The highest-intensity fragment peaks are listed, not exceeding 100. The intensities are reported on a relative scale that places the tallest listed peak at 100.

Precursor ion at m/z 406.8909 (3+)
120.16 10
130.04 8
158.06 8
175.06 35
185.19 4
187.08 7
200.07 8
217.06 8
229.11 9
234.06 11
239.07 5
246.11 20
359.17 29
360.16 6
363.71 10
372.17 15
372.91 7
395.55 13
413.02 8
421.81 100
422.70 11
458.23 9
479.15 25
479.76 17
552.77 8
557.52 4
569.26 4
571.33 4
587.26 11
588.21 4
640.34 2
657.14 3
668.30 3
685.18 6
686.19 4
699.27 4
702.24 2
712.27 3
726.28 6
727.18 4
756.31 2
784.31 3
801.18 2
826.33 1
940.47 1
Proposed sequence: NFDVREVIAR (prob. 0.99)
Modified residues: none
Monoisotopic mass: 1217.6517 Da
Mass error: -0.7 ppm
Share of listed intensity explained: 66%
Cleavages seen: 8 of 9
Fragment annotation:
m/z 120.16: immonium F
m/z 158.06: y1-NH3
m/z 175.06: y1
m/z 229.11: y2-NH3
m/z 234.06: a2
m/z 246.11: y2
m/z 359.17: y3
m/z 363.71: y6-NH3²⁺ or y6-H2O²⁺
m/z 372.17: y6²⁺ or b6-H2O²⁺
m/z 421.81: y7²⁺
m/z 458.23: y4
m/z 479.15: y8²⁺
m/z 552.77: y9²⁺
m/z 569.26: y5-H2O
m/z 587.26: y5
m/z 588.21: y5 13C

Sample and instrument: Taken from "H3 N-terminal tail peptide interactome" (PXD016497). Source species: Xenopus laevis. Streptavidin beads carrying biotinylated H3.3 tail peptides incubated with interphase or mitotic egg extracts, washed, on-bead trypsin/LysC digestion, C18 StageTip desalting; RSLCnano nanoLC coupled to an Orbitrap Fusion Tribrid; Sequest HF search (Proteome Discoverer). Conditions of this sample: material: egg extract; extract: biotinylated H3.3 N-terminal tail peptide pull-down, streptavidin beads. Enzymatic digestion was performed using trypsin. The peptide ions were fragmented by HCD. Expect fragment mass errors of up to 0.5 m/z.